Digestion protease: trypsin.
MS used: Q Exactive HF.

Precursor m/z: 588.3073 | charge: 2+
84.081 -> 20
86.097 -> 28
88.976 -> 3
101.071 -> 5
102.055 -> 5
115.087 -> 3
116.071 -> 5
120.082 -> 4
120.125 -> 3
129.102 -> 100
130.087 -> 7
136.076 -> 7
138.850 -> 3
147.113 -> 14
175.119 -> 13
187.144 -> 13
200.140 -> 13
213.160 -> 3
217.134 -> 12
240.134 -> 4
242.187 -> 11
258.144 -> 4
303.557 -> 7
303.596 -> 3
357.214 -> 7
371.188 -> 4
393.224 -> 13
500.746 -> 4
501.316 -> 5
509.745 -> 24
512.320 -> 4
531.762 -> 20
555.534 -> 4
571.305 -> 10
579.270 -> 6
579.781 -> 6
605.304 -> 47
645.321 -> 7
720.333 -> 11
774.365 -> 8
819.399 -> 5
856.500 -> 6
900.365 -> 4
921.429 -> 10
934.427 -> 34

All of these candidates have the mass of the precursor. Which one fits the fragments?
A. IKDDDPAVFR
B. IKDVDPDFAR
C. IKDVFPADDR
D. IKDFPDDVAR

The answer is B, IKDVDPDFAR.

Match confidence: almost certain, 99%
Fragment assignments:
y5	605.304
y8	934.427
immonium L/I	86.097
immonium K-NH3	84.081
y9²⁺	531.762
y3	393.224
y1	175.119
y6	720.333
b2	242.187
b5	571.305
b3	357.214
y7	819.399
immonium F	120.082